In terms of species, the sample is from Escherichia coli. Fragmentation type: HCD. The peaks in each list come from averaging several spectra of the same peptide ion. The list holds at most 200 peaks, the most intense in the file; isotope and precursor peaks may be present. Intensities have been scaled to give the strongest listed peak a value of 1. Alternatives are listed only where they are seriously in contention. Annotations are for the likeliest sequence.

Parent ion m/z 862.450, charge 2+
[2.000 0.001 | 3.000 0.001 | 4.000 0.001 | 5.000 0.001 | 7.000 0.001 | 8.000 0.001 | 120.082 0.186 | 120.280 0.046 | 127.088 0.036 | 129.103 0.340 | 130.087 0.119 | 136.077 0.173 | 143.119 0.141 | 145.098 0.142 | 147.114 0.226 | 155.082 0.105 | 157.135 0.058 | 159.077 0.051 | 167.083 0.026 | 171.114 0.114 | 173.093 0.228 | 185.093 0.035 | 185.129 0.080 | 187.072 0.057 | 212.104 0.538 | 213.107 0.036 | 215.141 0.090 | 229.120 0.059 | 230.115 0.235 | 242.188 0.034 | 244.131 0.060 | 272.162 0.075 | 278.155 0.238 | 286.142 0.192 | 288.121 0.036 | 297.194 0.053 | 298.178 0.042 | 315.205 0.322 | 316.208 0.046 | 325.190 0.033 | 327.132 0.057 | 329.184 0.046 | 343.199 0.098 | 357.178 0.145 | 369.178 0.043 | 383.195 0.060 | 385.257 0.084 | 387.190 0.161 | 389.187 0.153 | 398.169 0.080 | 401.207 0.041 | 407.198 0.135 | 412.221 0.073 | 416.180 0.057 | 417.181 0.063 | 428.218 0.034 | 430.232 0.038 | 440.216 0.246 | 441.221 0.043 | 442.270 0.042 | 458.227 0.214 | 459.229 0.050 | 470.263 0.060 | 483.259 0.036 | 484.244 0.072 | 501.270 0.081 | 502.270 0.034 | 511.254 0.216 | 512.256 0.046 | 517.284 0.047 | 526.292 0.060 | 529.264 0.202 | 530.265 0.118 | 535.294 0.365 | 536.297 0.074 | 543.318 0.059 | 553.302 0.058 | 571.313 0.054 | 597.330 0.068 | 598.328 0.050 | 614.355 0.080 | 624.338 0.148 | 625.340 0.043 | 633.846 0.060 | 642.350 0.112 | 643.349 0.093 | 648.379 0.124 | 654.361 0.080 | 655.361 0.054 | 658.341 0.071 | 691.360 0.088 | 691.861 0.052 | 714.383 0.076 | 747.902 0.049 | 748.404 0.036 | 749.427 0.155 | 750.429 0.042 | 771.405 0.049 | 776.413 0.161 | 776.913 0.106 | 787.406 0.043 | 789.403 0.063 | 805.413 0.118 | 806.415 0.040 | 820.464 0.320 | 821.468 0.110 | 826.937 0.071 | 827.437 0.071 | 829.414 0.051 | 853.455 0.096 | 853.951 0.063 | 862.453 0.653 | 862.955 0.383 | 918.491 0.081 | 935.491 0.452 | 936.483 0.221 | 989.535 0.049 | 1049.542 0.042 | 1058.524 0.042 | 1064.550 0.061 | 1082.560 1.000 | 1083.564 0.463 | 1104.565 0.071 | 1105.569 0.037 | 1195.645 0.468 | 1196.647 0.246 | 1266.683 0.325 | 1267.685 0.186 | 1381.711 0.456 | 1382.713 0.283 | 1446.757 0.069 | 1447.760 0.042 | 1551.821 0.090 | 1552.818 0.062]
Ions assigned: 147.114 y1, 278.155 y2, 407.198 y3, 535.294 y4, 648.379 y5, 749.427 y6, 820.464 y7, 935.491 y8, 1082.560 y9, 1195.645 y10, 1266.683 y11, 633.846 y11^2+, 1381.711 y12, 691.360 y12^2+, 747.902 y13^2+, 1551.821 y14, 776.413 y14^2+, 826.937 y15^2+, 173.093 b2, 230.115 b3, 343.199 b4, 458.227 b5, 529.264 b6, 642.350 b7, 1446.757 b14, 129.103 y1-H2O, 130.087 y1-NH3, 389.187 y3-H2O, 517.284 y4-H2O, 1064.550 y9-H2O, 155.082 b2-H2O, 212.104 b3-H2O, 325.190 b4-H2O, 440.216 b5-H2O, 511.254 b6-H2O, 624.338 b7-H2O, 771.405 b8-H2O, 1058.524 b11-H2O, 145.098 a2, 315.205 a4, 430.232 a5, 501.270 a6, 614.355 a7, 853.455 parent-H2O^2+, 862.453 parent^2+, 143.119 internal GL-CO, 157.135 internal AL-CO, 159.077 internal TG, 171.114 internal GL, 185.129 internal AL, 187.072 internal DA, 215.141 internal TI, 229.120 internal LD, 242.188 internal IK, 272.162 internal TGL, 286.142 internal GLD, 288.121 internal DAT, 357.178 internal GLDA, 387.190 internal TGLD, 401.207 internal DATI, 502.270 internal IKEM, 120.082 immonium F, 213.107 b3-H2O 13C, 316.208 a4 13C, 441.221 b5-H2O 13C, 459.229 b5 13C, 512.256 b6-H2O 13C, 530.265 b6 13C, 536.297 y4 13C, 625.340 b7-H2O 13C, 643.349 b7 13C, 691.861 y12^2+ 13C, 748.404 y13^2+ 13C, 750.429 y6 13C, 776.913 y14^2+ 13C, 821.468 y7 13C, 827.437 y15^2+ 13C, 853.951 parent-H2O^2+ 13C, 862.955 parent^2+ 13C, 936.483 y8 13C, 1083.564 y9 13C, 1196.647 y10 13C, 1267.685 y11 13C, 1382.713 y12 13C, 1447.760 b14 13C, 1552.818 y14 13C
Best match: ATGLDALFDATIKEMK
Match confidence: high, 99%
Modified residues: none
Calculated monoisotopic mass: 1722.8862 Da
Bonds covered: 15 of 15
From protein: Phosphopentomutase (deoB, P0A6K6)
Position in protein: 275-290
Organism: Escherichia coli